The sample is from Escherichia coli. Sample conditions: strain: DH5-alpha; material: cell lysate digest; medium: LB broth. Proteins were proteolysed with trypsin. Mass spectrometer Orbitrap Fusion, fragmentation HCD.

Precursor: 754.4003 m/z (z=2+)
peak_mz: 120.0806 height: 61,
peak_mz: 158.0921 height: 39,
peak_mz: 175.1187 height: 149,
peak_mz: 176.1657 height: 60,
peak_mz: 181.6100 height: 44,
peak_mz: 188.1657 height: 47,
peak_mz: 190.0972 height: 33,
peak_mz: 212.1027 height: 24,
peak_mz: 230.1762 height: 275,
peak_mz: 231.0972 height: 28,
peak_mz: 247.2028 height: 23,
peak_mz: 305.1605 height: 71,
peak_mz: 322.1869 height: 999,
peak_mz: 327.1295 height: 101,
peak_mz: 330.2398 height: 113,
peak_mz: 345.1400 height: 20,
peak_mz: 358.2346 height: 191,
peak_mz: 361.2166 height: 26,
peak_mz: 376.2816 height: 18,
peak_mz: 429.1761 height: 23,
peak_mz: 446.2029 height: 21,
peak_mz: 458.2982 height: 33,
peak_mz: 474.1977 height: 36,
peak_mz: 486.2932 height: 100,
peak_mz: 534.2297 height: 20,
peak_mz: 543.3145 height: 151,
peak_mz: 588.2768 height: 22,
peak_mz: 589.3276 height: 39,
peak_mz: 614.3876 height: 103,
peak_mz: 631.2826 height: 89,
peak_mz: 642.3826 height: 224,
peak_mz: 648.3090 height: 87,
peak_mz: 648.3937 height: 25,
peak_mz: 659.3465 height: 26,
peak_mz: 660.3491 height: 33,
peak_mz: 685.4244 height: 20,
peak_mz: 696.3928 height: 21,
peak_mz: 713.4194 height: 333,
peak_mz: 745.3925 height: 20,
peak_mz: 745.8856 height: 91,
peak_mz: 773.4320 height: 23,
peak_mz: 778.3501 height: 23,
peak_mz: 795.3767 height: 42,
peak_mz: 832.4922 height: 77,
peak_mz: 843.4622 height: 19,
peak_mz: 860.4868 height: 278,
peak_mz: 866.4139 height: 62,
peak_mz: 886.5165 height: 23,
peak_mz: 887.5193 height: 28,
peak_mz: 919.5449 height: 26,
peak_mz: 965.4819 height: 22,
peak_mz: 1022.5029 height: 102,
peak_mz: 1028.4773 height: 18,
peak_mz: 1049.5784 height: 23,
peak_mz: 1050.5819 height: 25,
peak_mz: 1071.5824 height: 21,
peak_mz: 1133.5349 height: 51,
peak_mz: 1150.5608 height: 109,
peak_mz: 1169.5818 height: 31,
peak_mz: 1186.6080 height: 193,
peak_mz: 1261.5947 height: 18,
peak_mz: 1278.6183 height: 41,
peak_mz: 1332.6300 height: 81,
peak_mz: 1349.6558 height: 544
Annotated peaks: y1+ +R (175.1187) | y2+ +F (322.1869) | y5+ +PND (648.3090) | y6+ +F (795.3767) | y7+ +A (866.4139) | y8+ +V (965.4819) | y9+ +G (1022.5029) | y10+ +Q (1150.5608) | b1+ +(tmt)-Q (358.2346) | b2+ +Q (486.2932) | b3+ +G (543.3145) | b4+ +V (642.3826) | b5+ +A (713.4194) | b6+ +F (860.4868) | b8+ +PN (1071.5824) | b9+ +D (1186.6080) | y1-NH3+ (158.0921) | y2-NH3+ (305.1605) | y4-NH3+ (534.2297) | y5-NH3+ (631.2826) | y6-NH3+ (778.3501) | y10-NH3+ (1133.5349) | b5-NH3+ (696.3928) | b6-NH3+ (843.4622) | b9-NH3+ (1169.5818) | a1+ (330.2398) | a2+ (458.2982) | a5+ (685.4244) | a6+ (832.4922) | precursor-H2O++ (745.3925) | precursor-NH3++ (745.8856) | int. PN (212.1027) | int. PND (327.1295) | int. FPND (474.1977) | immonium F (120.0806)
ID: (tmt)-QQGVAFPNDFR
ID confidence: 99%
Other candidates: none
PTMs: a TMT 6/10/11-plex tag on the N-terminus | Molecular formula: C65[13C]4H103N18[15N]O19 | Monoisotopic mass: 1506.7782 Da | Error: +5.2 ppm | Intensity explained: 70% | Bonds covered: 9 of 10 | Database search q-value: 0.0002 | Neutral mass: 1506.786 Da